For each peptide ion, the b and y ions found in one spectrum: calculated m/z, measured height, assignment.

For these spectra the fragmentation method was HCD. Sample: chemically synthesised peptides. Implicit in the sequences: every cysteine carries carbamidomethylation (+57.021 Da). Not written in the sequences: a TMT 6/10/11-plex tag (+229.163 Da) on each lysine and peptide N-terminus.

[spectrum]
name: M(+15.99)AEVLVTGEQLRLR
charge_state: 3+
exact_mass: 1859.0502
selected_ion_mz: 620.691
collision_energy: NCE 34
# Product m/z,RelativeIntensity,Ion
175.1190,100,y1
343.2270,100,y5^2+
676.3537,100,b4
742.4332,100,y13^2+
789.4378,50,b5

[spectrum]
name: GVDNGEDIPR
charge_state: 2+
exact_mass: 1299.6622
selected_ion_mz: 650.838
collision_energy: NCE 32
# Product m/z,RelativeIntensity,Ion
175.1190,15,y1
272.1717,24,y2
287.1917,5,b1
385.2558,100,y3
386.2601,18,b2
500.2827,14,y4
501.2870,44,b3
615.3300,5,b4
629.3253,2,y5
672.3514,3,b5
686.3468,3,y6
800.3897,32,y7
801.3940,19,b6
915.4166,8,y8
916.4210,94,b7
1014.4850,2,y9
1029.5050,20,b8
1126.5577,3,b9

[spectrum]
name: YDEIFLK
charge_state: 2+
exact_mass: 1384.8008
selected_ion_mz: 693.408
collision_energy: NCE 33
# Product m/z,RelativeIntensity,Ion
376.2757,82,y1
393.2336,42,b1
489.3598,40,y2
508.2605,100,b2
636.4282,64,y3
637.3031,69,b3
749.5123,28,y4
750.3871,47,b4
878.5549,36,y5
897.4556,29,b5
993.5818,20,y6
1010.5396,19,b6

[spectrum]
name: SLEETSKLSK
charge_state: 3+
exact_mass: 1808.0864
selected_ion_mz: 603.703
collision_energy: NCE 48
# Product m/z,RelativeIntensity,Ion
317.2022,100,b1
376.2757,78,y1
430.2863,45,b2
463.3078,64,y2
510.8445,7,y5^2+
559.3289,55,b3
561.3683,6,y6^2+
576.3918,39,y3
617.3582,9,b7^2+
688.3715,48,b4
690.4109,5,y8^2+
789.4192,21,b5
876.4512,13,b6

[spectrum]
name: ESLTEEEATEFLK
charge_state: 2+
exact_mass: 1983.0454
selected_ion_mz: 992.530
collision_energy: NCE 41
# Product m/z,RelativeIntensity,Ion
359.2128,86,b1
376.2757,88,y1
446.2448,100,b2
489.3598,36,y2
559.3289,54,b3
636.4282,35,y3
660.3766,42,b4
765.4708,14,y4
789.4192,47,b5
866.5185,12,y5
918.4617,45,b6
937.5556,11,y6
1047.5044,38,b7
1066.5981,6,y7
1118.5415,19,b8
1195.6407,4,y8
1219.5891,9,b9
1324.6833,2,y9
1348.6317,9,b10
1425.7311,2,y10
1495.7002,2,b11
1625.8472,1,y12

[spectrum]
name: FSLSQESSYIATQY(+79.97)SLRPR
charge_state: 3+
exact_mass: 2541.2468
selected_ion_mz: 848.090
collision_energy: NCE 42
# Product m/z,RelativeIntensity,Ion
175.1190,25,y1
271.1821,3,y4^2+
272.1717,60,y2
314.6981,16,y5^2+
377.2386,32,b1
428.2728,4,y3
464.2707,65,b2
500.2422,4,y7^2+
541.3569,5,y4
550.7661,10,y8^2+
577.3547,100,b3
586.2846,9,y9^2+
628.3889,12,y5
664.3867,89,b4
792.4453,71,b5
811.3903,10,y13^2+
871.4186,18,y6
921.4879,45,b6
999.4772,10,y7
1008.5200,30,b7
1083.5150,19,y18^2+
1095.5520,43,b8
1100.5248,21,y8
1171.5619,26,y9
1258.6154,12,b9
1284.6460,6,y10

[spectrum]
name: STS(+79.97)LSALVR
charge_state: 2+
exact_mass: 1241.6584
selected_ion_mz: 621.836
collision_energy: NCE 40
# Product m/z,RelativeIntensity,Ion
175.1190,100,y1
274.1874,9,y2
317.2022,22,b1
387.2714,8,y3
418.2499,5,b2
458.3085,8,y4
545.3406,16,y5
658.4246,21,y6
856.4015,4,b6

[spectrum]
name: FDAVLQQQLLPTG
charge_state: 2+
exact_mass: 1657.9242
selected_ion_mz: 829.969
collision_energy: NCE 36
# Product m/z,RelativeIntensity,Ion
177.0870,14,y2
274.1397,82,y3
387.2238,6,y4
492.2656,17,b2
563.3027,27,b3
662.3711,100,b4
775.4551,75,b5
903.5137,49,b6
1031.5723,19,b7
1159.6309,23,b8
1272.7150,16,b9

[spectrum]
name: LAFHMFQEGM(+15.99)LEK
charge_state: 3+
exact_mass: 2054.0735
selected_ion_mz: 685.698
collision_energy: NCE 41
# Product m/z,RelativeIntensity,Ion
343.2543,11,b1
349.7130,64,b4^2+
376.2757,28,y1
414.2914,31,b2
415.2332,16,b5^2+
488.7675,4,b6^2+
505.3183,20,y2
552.7968,5,b7^2+
561.3598,100,b3
617.3181,1,b8^2+
618.4024,14,y3
645.8287,2,b9^2+
698.4187,33,b4
822.4592,2,y5
829.4592,8,b5
951.5018,1,y6
976.5276,3,b6

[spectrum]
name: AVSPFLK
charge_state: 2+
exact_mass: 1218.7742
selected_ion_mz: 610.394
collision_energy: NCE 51
# Product m/z,RelativeIntensity,Ion
301.2073,100,b1
376.2757,28,y1
400.2757,35,b2
487.3078,25,b3
489.3598,16,y2
584.3605,1,b4
636.4282,6,y3
731.4290,3,b5
733.4810,10,y4
820.5130,5,y5

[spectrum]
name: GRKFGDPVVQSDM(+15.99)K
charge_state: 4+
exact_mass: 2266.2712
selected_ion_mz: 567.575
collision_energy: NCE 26
# Product m/z,RelativeIntensity,Ion
262.1592,7,y2^2+
319.6727,7,y3^2+
363.1887,14,y4^2+
373.8940,100,b6^3+
376.2757,29,y1
427.2180,7,y5^2+
439.2677,7,b8^3+
472.2906,29,b9^3+
514.9767,86,b10^3+
523.3112,21,y2
543.9874,29,b11^3+
560.3374,36,b6^2+
582.3297,43,b12^3+
631.3416,7,b13^3+
638.3381,14,y3
658.3979,21,b8^2+
707.9322,29,b9^2+
725.3701,29,y4
771.9615,21,b10^2+
853.4287,7,y5
1148.6183,7,y8

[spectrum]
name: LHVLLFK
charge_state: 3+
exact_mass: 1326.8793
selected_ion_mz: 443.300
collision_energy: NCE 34
# Product m/z,RelativeIntensity,Ion
240.6602,49,b2^2+
262.1757,3,y2^2+
290.1944,56,b3^2+
318.7177,1,y3^2+
343.2543,22,b1
346.7365,21,b4^2+
376.2757,42,y1
403.2785,2,b5^2+
480.3132,100,b2
523.3442,67,y2
579.3816,30,b3
636.4282,34,y3
692.4656,8,b4
749.5123,10,y4

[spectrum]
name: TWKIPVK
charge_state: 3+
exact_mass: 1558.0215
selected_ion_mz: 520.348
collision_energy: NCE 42
# Product m/z,RelativeIntensity,Ion
286.7021,2,y3^2+
331.2179,24,b1
376.2757,46,y1
437.7812,54,b3^2+
475.3441,12,y2
494.3232,23,b4^2+
517.2972,11,b2
521.8730,6,y5^2+
542.8496,2,b5^2+
572.3969,100,y3
592.3838,4,b6^2+
614.9127,8,y6^2+
685.4810,15,y4
874.5551,6,b3
987.6392,2,b4